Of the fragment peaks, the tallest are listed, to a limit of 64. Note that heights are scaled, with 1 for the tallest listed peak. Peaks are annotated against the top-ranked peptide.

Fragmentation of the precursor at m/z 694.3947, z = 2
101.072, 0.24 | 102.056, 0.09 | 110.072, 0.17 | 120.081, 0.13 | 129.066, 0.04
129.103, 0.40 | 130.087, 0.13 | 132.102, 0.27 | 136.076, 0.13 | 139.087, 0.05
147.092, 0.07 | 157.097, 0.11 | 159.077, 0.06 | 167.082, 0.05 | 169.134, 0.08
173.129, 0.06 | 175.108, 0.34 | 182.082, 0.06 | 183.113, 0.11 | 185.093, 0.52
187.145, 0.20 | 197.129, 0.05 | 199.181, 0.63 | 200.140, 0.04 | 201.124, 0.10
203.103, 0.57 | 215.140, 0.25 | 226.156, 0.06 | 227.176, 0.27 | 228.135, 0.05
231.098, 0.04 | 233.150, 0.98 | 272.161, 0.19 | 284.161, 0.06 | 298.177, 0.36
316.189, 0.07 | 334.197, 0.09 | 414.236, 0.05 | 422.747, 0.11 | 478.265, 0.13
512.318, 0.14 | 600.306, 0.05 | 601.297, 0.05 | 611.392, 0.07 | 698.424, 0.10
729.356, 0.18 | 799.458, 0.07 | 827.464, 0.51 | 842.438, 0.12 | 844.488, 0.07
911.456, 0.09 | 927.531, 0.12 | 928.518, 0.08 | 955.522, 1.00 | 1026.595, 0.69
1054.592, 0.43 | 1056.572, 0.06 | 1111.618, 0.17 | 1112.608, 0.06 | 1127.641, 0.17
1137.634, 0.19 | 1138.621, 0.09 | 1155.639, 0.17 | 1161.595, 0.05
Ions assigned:
mz,ion
101.072,Q immonium
102.056,E immonium
132.102,y1
173.129,int(VT-CO)
175.108,int(TT-CO)
183.113,int(VT-H2O)
185.093,int(TT-H2O)
199.181,a2
200.140,int(QV-CO)
201.124,int(VT)
203.103,int(TT)
215.140,y2-H2O
227.176,b2
228.135,int(QV)
233.150,y2
316.189,y3-H2O
334.197,y3
414.236,b7++
478.265,b8++
512.318,b4
611.392,b5
698.424,b6
827.464,b7
927.531,a8
955.522,b8
1026.595,a9
1054.592,b9
1127.641,a10
1137.634,b10-H2O
1138.621,b10-NH3
1155.639,b10
Call: IIERVSEQVTTL
Match probability: 0.99
Mods: none
Formula: C60H106N16O21
Theoretical neutral mass: 1386.7718 Da
Share of listed intensity explained: 70%
Bond coverage: 9 of 11
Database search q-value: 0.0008
Protein match: Integration host factor (IHF), DNA-binding protein, beta subunit (ihfB, A0A0K2G866)
Residues: 6-17
Neutral mass: 1386.775 Da
Peptide ends: one end was not made by the enzyme
Order not shown by the fragments: E3-R4

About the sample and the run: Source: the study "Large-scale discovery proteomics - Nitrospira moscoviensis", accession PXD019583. Sampled organism(s): Nitrospira moscoviensis. Digestion enzyme: chymotrypsin. Which instrument? Q Exactive.